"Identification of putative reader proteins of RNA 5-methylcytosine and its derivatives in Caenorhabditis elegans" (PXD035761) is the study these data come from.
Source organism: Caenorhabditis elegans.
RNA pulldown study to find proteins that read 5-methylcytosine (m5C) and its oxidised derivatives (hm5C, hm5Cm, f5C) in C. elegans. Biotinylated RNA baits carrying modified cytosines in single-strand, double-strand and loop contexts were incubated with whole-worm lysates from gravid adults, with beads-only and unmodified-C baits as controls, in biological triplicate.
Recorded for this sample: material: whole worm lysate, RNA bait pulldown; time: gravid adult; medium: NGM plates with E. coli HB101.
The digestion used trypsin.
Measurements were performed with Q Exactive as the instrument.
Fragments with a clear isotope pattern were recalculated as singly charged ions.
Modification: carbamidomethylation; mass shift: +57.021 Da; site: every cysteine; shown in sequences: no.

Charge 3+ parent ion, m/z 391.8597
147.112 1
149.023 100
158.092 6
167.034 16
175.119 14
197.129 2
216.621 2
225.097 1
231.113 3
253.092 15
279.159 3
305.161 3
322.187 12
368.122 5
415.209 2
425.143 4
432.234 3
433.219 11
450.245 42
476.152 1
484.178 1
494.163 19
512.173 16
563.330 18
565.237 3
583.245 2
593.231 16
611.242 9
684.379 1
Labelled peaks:
y1-NH3+: 158.092
y1+: 175.119
a2+: 225.097
b2+: 253.092
y2-NH3+: 305.161
y2+: 322.187
b3+: 368.122
b4+: 425.143
y3-H2O+: 432.234
y3-NH3+: 433.219
y3+: 450.245
a5+: 484.178
b5-H2O+: 494.163
b5+: 512.173
y4+: 563.330
a6+: 583.245
b6-H2O+: 593.231
b6+: 611.242
Candidate: DHDGSVIQFR (confident, 99%)
Modifications: none; Elemental formula: C50H76N16O17; Calculated monoisotopic mass: 1172.5574 Da; Share of listed intensity explained: 60%; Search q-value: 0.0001; Taxon: Caenorhabditis elegans